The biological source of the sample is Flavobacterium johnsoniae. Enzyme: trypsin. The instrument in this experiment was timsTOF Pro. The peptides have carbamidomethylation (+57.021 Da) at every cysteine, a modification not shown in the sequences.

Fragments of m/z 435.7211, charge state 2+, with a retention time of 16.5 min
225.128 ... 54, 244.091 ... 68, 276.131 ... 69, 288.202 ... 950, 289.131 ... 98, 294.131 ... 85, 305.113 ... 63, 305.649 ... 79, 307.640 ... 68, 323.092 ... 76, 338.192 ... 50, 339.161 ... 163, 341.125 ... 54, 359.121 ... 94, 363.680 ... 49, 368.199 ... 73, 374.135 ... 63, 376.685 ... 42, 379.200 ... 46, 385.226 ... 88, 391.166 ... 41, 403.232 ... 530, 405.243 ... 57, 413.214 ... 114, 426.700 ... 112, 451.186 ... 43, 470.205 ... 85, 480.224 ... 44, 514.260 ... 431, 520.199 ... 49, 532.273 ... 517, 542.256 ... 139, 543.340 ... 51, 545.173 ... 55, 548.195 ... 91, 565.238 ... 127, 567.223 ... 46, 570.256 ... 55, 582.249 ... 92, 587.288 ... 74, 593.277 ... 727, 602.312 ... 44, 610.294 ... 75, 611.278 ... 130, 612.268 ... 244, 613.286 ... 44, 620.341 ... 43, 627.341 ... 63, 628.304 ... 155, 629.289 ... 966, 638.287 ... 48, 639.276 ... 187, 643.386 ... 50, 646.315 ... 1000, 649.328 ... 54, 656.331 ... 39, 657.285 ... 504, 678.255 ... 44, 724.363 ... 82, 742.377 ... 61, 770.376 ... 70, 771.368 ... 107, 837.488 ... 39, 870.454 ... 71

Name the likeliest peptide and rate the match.
[Gln->pyro-Glu]-QLNEDLR (confident, 98%)

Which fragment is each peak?
internal NE = 244.09, y2 = 288.20, b3 = 339.16, internal NED = 359.12, y3-H2O = 385.23, y3 = 403.23, b4-NH3 = 451.19, y4-H2O = 514.26, y4 = 532.27, y5-H2O = 628.30, y5-NH3 = 629.29, y5 = 646.32, y6-NH3 = 742.38

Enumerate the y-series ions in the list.
y2, y3, y4 and y5.